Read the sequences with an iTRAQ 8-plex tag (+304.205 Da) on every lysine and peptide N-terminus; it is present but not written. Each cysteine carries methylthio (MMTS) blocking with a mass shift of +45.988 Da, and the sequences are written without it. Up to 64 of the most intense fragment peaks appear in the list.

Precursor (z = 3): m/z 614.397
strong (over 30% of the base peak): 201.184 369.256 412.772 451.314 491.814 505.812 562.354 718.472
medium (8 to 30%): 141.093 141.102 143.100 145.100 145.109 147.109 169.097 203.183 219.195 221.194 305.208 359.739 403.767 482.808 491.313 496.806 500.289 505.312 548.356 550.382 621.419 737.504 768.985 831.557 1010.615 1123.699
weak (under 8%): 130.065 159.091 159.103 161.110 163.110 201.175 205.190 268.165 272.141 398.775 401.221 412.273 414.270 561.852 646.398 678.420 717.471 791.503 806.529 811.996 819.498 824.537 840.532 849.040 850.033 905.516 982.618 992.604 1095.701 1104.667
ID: KSWIPAVK
ID confidence: very high, 99%
Alternative assignments: none found
PTMs: only the fixed ones; Formula: C66[13C]21H145N20[15N]3O19; Monoisotopic mass: 1840.1703 Da; Intensity explained: 57%; Backbone bonds with an ion: 7 of 7; Neutral mass: 1840.169 Da
Annotated peaks: 451.31 (y1), 550.38 (y2), 621.42 (y3), 718.47 (y4), 359.74 (y4++), 831.56 (y5), 1104.67 (y7), 737.50 (b1), 369.26 (b1++), 824.54 (b2), 412.77 (b2++), 1010.62 (b3), 505.81 (b3++), 1123.70 (b4), 562.35 (b4++), 646.40 (b6++), 806.53 (b2-H2O), 403.77 (b2-H2O++), 992.60 (b3-H2O), 496.81 (b3-H2O++), 982.62 (a3), 1095.70 (a4), 141.10 (int. PA-CO), 169.10 (int. PA), 268.17 (int. PAV), 159.09 (imm W), 305.21 (cleaved tag)

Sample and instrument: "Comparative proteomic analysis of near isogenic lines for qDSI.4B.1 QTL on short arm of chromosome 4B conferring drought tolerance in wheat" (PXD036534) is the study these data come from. The biological source of the sample is Triticum aestivum. Experimental condition: strain: near-isogenic line pair qDSI.4B.1-8; material: flag leaf; time: 7 days after anthesis; fraction: 8. Proteins were cut into peptides with trypsin. Instrument for these spectra: Q Exactive HF.